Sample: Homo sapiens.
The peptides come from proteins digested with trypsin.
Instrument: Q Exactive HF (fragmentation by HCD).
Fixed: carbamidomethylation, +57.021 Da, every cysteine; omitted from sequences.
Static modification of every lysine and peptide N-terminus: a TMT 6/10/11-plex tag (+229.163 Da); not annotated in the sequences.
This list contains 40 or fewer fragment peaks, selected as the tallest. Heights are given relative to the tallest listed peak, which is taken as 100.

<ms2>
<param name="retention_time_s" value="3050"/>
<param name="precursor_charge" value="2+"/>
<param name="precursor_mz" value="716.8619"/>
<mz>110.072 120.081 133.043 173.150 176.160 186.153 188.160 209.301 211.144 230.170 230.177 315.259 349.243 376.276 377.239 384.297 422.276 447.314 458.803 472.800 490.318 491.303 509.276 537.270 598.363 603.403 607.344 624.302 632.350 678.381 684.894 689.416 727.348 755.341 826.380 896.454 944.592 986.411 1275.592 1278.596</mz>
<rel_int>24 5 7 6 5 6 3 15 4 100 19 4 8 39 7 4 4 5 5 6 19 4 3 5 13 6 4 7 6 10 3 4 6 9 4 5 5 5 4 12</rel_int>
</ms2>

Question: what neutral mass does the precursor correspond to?
First m/z − 1.00728, then × 2: 1431.709 Da.

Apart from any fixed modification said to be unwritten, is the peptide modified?
No, there is none to report.

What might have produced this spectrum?
FCSMACAK - very high

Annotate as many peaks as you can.
  230.170 cleaved tag
  376.276 y(1)+
  678.381 y(4)+
  755.341 b(4)+
  349.243 a(1)+
  624.302 b(3)+
  377.239 b(1)+
  133.043 Imm-C(cam)
  727.348 a(4)+
  986.411 b(6)+
  447.314 y(2)+
  537.270 b(2)+
  120.081 Imm-F
  896.454 y(6)+
  826.380 b(5)+
  607.344 y(3)+
  509.276 a(2)+

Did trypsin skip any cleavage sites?
There are none.

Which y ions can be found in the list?
y1, y2, y3, y4 and y6.

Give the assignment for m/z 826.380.
The peak at m/z 826.380 is the ion b(5)+, which here means the first 5 residues (FCSMA), charge 1+.